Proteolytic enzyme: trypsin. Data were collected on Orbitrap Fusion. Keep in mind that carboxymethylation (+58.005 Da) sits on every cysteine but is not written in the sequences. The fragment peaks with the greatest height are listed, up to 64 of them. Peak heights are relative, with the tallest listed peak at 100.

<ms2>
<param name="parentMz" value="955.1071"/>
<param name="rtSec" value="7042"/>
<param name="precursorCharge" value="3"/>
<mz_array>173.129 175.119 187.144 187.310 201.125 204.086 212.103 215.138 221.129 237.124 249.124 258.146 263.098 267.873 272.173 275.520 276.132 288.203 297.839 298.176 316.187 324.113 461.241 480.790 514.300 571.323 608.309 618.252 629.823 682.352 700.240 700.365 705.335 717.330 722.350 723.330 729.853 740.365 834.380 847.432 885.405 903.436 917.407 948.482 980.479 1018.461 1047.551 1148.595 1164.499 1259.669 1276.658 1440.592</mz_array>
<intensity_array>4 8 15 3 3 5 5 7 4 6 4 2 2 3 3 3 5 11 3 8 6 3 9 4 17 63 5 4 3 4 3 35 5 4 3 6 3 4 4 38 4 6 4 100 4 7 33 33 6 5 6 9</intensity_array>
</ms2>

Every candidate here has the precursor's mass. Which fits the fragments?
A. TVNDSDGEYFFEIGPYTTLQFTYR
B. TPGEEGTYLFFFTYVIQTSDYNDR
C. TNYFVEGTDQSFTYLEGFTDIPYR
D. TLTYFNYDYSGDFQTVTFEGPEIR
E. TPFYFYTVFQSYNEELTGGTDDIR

D

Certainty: 99%
Ions assigned: y8 (948.48), y5 (571.32), y7 (847.43), y6 (700.37), y10 (1148.60), y9 (1047.55), y4 (514.30), a2 (187.14), y2 (288.20), b12 (1440.59), b4-H2O (461.24), y1 (175.12), b3-H2O (298.18), b8 (1018.46), b2 (215.14), b9-NH3 (1164.50), b7 (903.44), b6-NH3 (723.33), b3 (316.19), y11 (1276.66), b5-H2O (608.31), y6-H2O (682.35), int(TV-CO) (173.13), b7-H2O (885.41), b6 (740.37), int(TF-CO) (221.13), int(TF) (249.12), int(TV) (201.13), b6-H2O (722.35), y11-H2O²⁺ (629.82)